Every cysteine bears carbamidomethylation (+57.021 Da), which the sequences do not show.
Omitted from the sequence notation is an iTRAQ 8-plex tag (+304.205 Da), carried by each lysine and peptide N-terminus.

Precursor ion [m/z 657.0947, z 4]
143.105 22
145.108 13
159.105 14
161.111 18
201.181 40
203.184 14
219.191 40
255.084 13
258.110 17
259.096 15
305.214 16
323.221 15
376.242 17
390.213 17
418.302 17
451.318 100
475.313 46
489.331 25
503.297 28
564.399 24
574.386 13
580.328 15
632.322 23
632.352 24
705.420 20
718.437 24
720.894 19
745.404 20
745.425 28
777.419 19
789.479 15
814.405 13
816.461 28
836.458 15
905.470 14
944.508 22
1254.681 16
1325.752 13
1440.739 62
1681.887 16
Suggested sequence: KMEEQADLQQALELQSR (99%)
Theoretical neutral mass: 2624.4053 Da
Precursor error: -21.2 ppm
Residues the ladder does not order: K1-Q5, Q15-R17
Ions assigned: 1440.739: b(7) | 745.425: y(6) | 503.297: y(4) | 816.461: y(7) | 632.322: y(5) | 944.508: y(8) | 720.894: b(7)^2 | 777.419: b(8)^2 | 390.213: y(3) | 305.214: intact tag | 1254.681: b(5) | 1681.887: b(9) | 905.470: b(10)^2 | 1325.752: b(6)

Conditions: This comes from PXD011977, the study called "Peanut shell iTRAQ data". This one is from Arachis hypogaea. Conditions of this sample: run type: fraction series; material: shell; extract: high-pH reversed-phase peptide fraction; itraq channels: mixed treatment conditions. The peptides result from digestion with trypsin. Run on TripleTOF 5600.